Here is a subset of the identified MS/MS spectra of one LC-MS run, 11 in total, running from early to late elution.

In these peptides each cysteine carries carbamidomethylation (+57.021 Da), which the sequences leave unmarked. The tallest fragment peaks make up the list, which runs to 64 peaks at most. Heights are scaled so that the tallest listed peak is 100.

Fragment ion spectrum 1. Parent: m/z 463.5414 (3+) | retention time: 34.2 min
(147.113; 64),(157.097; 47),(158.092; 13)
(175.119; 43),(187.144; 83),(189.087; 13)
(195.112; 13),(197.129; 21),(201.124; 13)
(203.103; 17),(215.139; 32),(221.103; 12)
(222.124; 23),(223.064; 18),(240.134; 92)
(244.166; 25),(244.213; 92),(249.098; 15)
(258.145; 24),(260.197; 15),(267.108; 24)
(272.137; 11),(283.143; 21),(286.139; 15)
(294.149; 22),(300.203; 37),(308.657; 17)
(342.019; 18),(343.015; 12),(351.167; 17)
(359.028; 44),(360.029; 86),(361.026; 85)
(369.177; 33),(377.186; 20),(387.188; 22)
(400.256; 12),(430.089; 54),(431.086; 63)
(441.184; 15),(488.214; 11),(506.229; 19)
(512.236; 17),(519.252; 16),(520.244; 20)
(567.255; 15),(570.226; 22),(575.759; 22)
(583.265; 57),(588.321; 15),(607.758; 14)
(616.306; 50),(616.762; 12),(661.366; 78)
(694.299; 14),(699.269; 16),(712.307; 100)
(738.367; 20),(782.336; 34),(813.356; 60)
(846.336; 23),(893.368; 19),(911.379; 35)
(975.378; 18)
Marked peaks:
y1	147.113
b2	157.097
a3	258.145
b3	286.139
y2	294.149
y3-CH4SO	377.186
y3	441.184
y4-CH4SO	506.229
y4	570.226
y9-H2O(2+)	607.758
y9(2+)	616.762
y5	699.269
y6-CH4SO	782.336
y6	846.336
y7-CH4SO	911.379
y7	975.378
Ranked matches:
  GVEKEFEEM(+15.99)M(+15.99)K, probability 90%
Theoretical neutral mass: 1387.6000 Da | Precursor mass error: +1.7 ppm | Precursor neutral mass: 1387.602 Da | Residues the ladder does not order: G1-V2

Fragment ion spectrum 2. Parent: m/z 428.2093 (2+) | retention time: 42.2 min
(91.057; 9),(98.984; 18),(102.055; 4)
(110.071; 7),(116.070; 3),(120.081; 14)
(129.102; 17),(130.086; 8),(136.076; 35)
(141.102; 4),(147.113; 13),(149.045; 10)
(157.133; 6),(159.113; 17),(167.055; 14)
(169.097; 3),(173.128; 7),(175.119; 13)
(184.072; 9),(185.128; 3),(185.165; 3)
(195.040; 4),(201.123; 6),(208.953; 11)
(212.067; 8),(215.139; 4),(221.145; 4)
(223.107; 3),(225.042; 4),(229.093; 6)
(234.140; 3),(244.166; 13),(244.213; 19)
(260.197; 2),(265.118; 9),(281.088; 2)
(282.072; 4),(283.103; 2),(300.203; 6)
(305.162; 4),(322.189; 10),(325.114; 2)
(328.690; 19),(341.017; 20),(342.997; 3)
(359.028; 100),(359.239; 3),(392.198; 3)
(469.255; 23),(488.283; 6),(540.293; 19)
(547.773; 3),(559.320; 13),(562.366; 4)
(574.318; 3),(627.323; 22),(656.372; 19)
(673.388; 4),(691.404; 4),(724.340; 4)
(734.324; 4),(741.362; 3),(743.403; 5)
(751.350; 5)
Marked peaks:
Imm-F	120.081
y1	175.119
b2-NH3	212.067
b2	229.093
y2-NH3	305.162
y2	322.189
y3	469.255
y4	540.293
y5	627.323
y6-NH3	724.340
y6	741.362
Ranked matches:
  NNSAFFR, probability 99%
Theoretical neutral mass: 854.4035 Da | Precursor mass error: +0.6 ppm | Precursor neutral mass: 854.404 Da | Residues the ladder does not order: none

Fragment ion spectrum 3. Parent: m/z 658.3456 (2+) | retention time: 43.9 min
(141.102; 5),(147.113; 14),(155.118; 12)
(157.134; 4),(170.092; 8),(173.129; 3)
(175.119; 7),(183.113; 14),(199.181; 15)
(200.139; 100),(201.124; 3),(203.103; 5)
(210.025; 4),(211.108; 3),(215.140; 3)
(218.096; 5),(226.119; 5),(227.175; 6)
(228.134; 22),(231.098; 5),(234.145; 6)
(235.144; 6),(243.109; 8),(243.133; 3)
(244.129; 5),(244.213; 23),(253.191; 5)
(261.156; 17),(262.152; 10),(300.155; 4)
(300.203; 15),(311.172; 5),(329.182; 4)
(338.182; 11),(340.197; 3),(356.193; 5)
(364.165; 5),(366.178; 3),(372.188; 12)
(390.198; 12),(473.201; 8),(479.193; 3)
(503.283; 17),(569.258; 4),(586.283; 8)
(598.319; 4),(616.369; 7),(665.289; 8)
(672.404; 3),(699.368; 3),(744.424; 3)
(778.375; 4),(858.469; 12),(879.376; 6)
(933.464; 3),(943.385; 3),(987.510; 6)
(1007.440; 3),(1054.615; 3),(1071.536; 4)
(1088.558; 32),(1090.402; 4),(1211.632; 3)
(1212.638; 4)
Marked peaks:
y1	147.113
int II-CO	199.181
a2	200.139
int TE-CO	203.103
b2-NH3	211.108
int IT	215.140
int II	227.175
b2	228.134
int TE	231.098
int NQ	243.109
int IE	243.133
y2-NH3	244.129
y2	261.156
b3-H2O	311.172
b3	329.182
int NQI	356.193
y3-H2O	372.188
y3	390.198
int TENQ	473.201
y4	503.283
y5	616.369
y6	744.424
y7	858.469
y8	987.510
y9-NH3	1071.536
y9	1088.558
Ranked matches:
  NITENQIIENK, probability 99%
Theoretical neutral mass: 1314.6779 Da | Precursor mass error: -1.0 ppm | Precursor neutral mass: 1314.677 Da | Residues the ladder does not order: N1-I2

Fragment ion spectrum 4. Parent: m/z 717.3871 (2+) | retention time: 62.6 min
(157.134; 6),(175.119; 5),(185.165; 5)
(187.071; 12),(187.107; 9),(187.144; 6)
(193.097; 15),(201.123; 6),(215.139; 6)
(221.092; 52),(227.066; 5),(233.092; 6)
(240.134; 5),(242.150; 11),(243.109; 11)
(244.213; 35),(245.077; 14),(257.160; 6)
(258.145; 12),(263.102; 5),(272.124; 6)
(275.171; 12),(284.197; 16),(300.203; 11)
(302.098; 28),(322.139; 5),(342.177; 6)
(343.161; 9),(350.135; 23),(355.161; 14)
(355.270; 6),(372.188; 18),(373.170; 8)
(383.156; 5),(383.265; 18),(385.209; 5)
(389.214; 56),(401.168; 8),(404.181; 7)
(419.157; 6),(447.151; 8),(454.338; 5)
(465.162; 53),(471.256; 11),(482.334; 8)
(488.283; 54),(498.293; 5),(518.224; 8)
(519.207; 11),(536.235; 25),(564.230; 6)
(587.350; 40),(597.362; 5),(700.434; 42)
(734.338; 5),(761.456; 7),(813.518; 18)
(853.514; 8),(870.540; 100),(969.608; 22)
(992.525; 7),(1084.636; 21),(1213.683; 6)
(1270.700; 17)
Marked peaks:
int GE	187.071
a2	193.097
b2	221.092
int ED-H2O	227.066
int NQ	243.109
int ED	245.077
y2-H2O	257.160
y2-NH3	258.145
int DVG	272.124
y2	275.171
int GLL	284.197
int GED	302.098
a3	322.139
int VNQ	342.177
b3	350.135
y3-NH3	372.188
int VGLL	383.265
int DVGL	385.209
y3	389.214
int GEDV	401.168
b4-H2O	447.151
b4	465.162
y4-NH3	471.256
y4	488.283
a5	536.235
b5	564.230
y5	587.350
y6	700.434
b7	734.338
y7	813.518
y8-NH3	853.514
y8	870.540
y9	969.608
y10	1084.636
y11	1213.683
y12	1270.700
Ranked matches:
  YGEDVGLLVVNQK, probability 99%
Theoretical neutral mass: 1432.7562 Da | Precursor mass error: +2.4 ppm | Precursor neutral mass: 1432.760 Da | Residues the ladder does not order: Q12-K13

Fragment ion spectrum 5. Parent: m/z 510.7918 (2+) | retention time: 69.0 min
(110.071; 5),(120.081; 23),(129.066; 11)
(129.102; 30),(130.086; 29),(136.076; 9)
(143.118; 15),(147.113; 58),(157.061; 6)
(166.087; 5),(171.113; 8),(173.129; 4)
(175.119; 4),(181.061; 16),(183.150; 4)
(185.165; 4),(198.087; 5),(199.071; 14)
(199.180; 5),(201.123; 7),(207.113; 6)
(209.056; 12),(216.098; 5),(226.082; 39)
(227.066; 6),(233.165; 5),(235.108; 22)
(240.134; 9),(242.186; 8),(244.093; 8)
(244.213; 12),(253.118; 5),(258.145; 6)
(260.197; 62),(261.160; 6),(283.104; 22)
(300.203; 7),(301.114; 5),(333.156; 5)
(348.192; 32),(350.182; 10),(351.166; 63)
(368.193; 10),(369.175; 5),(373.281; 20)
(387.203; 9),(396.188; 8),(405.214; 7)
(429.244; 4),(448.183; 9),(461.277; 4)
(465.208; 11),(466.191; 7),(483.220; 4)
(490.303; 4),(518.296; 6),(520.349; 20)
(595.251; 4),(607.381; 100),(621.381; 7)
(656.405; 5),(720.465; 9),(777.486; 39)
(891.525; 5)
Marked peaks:
Imm-F	120.081
y1-H2O	129.102
y1-NH3	130.086
int GL-CO	143.118
y1	147.113
int GL	171.113
int LS-CO	173.129
int LS	201.123
int SF-CO	207.113
a2	216.098
b2-H2O	226.082
b2-NH3	227.066
int FI-CO	233.165
int SF	235.108
int GLS-H2O	240.134
y2-H2O	242.186
b2	244.093
int GLS	258.145
y2	260.197
int FI	261.160
b3-H2O	283.104
b3	301.114
int LSF	348.192
y3	373.281
b4-H2O	396.188
int GLSF	405.214
int LSFI	461.277
b5-H2O	483.220
y4	520.349
y5	607.381
y6	720.465
y7	777.486
y8	891.525
Ranked matches:
  ENGLSFILK, probability 99%
Theoretical neutral mass: 1019.5651 Da | Precursor mass error: +3.8 ppm | Precursor neutral mass: 1019.569 Da | Residues the ladder does not order: none

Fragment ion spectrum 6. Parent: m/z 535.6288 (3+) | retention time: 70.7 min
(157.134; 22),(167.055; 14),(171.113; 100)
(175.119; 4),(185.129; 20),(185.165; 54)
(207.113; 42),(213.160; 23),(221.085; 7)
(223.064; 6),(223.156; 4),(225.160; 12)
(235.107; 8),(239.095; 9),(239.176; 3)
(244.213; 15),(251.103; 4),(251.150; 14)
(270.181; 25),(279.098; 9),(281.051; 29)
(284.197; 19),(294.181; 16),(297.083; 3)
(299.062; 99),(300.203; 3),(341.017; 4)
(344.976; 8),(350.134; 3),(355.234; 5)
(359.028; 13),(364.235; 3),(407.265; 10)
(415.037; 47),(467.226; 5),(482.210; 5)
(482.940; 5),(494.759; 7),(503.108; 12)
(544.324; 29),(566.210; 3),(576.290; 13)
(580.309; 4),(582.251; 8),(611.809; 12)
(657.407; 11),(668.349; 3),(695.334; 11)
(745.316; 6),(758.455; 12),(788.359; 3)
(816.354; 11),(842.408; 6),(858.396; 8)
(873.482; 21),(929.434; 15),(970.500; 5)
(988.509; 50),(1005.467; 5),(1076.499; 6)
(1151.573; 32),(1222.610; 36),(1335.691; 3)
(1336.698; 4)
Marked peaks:
b2	171.113
b3	270.181
int AVI	284.197
y2	294.181
int AYD	350.134
int AVIA	355.234
int IHL	364.235
y3	407.265
int DTIH	467.226
y8(2+)	494.759
y4	544.324
y9(2+)	576.290
y10(2+)	611.809
y5	657.407
y11(2+)	668.349
y6	758.455
y7	873.482
y8-H2O	970.500
y8	988.509
y9	1151.573
y10	1222.610
y11	1335.691
y11 iso1	1336.698
Ranked matches:
  VAVIAYDDTIHLFK, probability 99%
Theoretical neutral mass: 1603.8610 Da | Precursor mass error: +2.2 ppm | Precursor neutral mass: 1603.865 Da | Residues the ladder does not order: V1-A2, F13-K14

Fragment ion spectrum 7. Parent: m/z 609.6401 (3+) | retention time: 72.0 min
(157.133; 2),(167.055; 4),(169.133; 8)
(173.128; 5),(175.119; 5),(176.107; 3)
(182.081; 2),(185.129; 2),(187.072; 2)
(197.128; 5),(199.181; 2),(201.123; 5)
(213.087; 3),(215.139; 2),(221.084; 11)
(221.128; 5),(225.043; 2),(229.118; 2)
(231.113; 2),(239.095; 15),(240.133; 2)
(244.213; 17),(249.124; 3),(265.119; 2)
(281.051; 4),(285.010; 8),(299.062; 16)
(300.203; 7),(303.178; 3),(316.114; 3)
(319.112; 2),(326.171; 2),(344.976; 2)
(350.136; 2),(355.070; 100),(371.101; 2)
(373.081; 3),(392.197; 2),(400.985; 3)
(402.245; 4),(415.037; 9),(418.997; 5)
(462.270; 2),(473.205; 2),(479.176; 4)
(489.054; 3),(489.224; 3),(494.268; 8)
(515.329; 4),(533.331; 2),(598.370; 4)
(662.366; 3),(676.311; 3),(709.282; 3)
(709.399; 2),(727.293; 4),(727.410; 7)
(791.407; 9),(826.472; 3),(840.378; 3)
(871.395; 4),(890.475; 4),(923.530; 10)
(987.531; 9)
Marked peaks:
y1	175.119
a2	221.128
b2-H2O	231.113
b2	249.124
y2	303.178
y3	402.245
y8-CH4SO(2+)	462.270
y8(2+)	494.268
y4	515.329
y5-CH4SO	598.370
y5	662.366
b6-H2O	709.282
b6	727.293
y6-CH4SO	727.410
y6	791.407
b7	840.378
y7	890.475
y8-CH4SO	923.530
y8	987.531
Ranked matches:
  FTYGEEIPVEM(+15.99)LVQR, probability 99%
Theoretical neutral mass: 1825.8920 Da | Precursor mass error: +3.5 ppm | Precursor neutral mass: 1825.898 Da | Residues the ladder does not order: F1-T2, Y3-E6

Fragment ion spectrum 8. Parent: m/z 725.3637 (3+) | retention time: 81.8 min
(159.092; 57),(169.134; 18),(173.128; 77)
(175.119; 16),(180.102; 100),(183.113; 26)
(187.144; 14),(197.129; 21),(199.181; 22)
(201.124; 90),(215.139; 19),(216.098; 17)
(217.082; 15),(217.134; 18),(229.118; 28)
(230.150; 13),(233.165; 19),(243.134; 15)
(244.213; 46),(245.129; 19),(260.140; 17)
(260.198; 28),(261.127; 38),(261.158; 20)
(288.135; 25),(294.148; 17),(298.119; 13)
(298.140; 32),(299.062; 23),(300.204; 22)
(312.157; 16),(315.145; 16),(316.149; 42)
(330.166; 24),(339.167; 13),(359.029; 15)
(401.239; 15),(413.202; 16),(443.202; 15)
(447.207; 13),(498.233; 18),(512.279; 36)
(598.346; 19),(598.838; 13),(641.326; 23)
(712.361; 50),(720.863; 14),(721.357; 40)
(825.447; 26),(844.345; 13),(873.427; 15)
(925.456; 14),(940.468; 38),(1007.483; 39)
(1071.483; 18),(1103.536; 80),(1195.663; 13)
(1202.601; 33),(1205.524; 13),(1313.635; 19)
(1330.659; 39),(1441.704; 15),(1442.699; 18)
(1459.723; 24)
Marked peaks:
Imm-W	159.092
a2	173.128
b2-H2O	183.113
int LT-CO	187.144
int LT-H2O	197.129
b2	201.124
int LT	215.139
int TD	217.082
int DL	229.118
int TW-CO	260.140
y2	260.198
int TW	288.135
b3-H2O	298.140
y5-H2O(2+)	312.157
int WQ	315.145
b3	316.149
int TDL	330.166
int WQQ	443.202
y4	512.279
y5	641.326
y6	712.361
y12-H2O(2+)	720.863
y12-NH3(2+)	721.357
y7	825.447
y14(2+)	873.427
y8	940.468
y9	1103.536
y10	1202.601
y11-NH3	1313.635
y11	1330.659
y12-NH3	1441.704
y12-NH3 iso1	1442.699
Ranked matches:
  VTDLTWQQVYDIAEHDIK, probability 99%
Theoretical neutral mass: 2173.0691 Da | Precursor mass error: +0.1 ppm | Precursor neutral mass: 2173.069 Da | Residues the ladder does not order: V1-T2, T5-Q7, H15-D16, I17-K18

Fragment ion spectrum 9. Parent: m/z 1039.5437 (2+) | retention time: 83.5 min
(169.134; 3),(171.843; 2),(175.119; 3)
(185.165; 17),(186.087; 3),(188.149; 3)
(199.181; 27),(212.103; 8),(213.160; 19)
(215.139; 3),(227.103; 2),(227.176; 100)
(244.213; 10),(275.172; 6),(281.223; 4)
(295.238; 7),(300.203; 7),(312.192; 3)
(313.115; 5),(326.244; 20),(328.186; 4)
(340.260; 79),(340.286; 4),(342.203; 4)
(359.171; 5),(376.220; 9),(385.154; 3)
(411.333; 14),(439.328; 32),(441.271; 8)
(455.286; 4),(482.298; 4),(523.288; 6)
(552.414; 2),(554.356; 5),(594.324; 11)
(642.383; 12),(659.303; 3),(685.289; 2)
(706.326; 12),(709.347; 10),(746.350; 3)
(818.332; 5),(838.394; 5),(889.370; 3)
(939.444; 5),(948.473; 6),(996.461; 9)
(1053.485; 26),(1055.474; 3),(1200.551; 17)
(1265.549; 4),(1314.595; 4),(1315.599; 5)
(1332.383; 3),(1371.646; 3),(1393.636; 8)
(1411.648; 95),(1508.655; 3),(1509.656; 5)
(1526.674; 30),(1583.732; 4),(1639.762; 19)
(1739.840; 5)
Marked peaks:
int LV-CO	185.165
a2	199.181
int PN	212.103
int LV	213.160
b2	227.176
y3	275.172
int LLV	326.244
int VID	328.186
b3	340.260
int PNF	359.171
y4	376.220
a4	411.333
b4	439.328
int LVID	441.271
y5	523.288
b5	552.414
y6	594.324
y14(2+)	706.326
y7	709.347
y8	838.394
y9	939.444
y10	996.461
y11	1053.485
y12	1200.551
y13	1314.595
y13 iso1	1315.599
y14-H2O	1393.636
y14	1411.648
y15-H2O	1508.655
y15-NH3	1509.656
y15	1526.674
y16	1639.762
Ranked matches:
  ILLVIDPNFGGTEDAFTGAK, probability 99%
Theoretical neutral mass: 2077.0732 Da | Precursor mass error: -0.2 ppm | Precursor neutral mass: 2077.073 Da | Residues the ladder does not order: G18-K20

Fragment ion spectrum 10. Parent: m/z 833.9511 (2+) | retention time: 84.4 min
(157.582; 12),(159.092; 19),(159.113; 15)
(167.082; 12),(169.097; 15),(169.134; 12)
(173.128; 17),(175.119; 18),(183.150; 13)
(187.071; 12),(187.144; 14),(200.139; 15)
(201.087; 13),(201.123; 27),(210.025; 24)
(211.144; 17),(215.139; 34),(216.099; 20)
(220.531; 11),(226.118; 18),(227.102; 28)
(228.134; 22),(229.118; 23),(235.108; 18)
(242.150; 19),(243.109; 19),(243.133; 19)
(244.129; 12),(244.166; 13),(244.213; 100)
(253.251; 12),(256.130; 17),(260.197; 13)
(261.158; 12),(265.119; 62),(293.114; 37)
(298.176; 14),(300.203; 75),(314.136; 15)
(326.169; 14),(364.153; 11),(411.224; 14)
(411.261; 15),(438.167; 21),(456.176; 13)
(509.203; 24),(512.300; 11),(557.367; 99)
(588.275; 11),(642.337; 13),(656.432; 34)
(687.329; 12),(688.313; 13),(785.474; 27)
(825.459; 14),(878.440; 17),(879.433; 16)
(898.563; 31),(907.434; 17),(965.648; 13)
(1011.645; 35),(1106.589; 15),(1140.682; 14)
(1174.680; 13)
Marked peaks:
y2	260.197
a2	265.119
b2	293.114
int PSL	298.176
int EVP	326.169
int YAE	364.153
int PSLL	411.261
b3-H2O	438.167
b3	456.176
b4-H2O	509.203
y5	557.367
y6	656.432
y7	785.474
y8	898.563
y9	1011.645
y10	1140.682
Ranked matches:
  EYYAELIEVPSLLK, probability 99%
Theoretical neutral mass: 1665.8865 Da | Precursor mass error: +0.7 ppm | Precursor neutral mass: 1665.888 Da | Residues the ladder does not order: E1-Y2, P10-L12, L13-K14

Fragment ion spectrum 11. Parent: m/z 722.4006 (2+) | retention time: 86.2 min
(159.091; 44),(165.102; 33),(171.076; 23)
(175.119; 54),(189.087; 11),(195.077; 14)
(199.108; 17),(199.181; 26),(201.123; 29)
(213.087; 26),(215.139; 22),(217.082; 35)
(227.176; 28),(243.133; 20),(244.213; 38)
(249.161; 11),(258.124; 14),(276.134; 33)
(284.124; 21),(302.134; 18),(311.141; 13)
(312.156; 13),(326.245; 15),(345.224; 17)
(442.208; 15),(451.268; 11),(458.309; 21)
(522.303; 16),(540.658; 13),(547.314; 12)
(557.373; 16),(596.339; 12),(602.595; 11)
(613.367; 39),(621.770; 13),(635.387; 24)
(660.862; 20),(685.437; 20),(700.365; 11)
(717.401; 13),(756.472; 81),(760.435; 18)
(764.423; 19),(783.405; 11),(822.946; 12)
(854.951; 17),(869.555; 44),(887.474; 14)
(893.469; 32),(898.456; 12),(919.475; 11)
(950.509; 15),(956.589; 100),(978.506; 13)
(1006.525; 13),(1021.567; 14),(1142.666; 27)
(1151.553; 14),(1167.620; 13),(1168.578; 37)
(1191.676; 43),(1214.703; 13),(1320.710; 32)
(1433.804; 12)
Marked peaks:
Imm-W	159.091
y1	175.119
b2-H2O	213.087
b3-H2O	284.124
b3	302.134
y3	345.224
y4	458.309
y5	557.373
y6	685.437
y7	756.472
y8	869.555
y9	956.589
y10	1142.666
Ranked matches:
  ETAWSIAQVLGIR, probability 99%
Theoretical neutral mass: 1442.7882 Da | Precursor mass error: -1.0 ppm | Precursor neutral mass: 1442.787 Da | Residues the ladder does not order: E1-A3, G11-I12

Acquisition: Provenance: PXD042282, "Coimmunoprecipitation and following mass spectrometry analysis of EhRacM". The sample was sourced from Entamoeba histolytica HM-1:IMSS. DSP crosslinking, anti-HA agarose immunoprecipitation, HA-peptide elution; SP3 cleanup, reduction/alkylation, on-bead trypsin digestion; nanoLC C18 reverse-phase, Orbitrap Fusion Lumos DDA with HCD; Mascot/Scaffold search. Sample conditions: strain: HM-1:IMSS; material: trophozoites; genotype: HA-EhRacM overexpression; treatment: DSP crosslinking; medium: BIS medium; extract: anti-HA co-immunoprecipitation eluate. Proteins were subjected to digestion with trypsin. The data come from Orbitrap Fusion Lumos.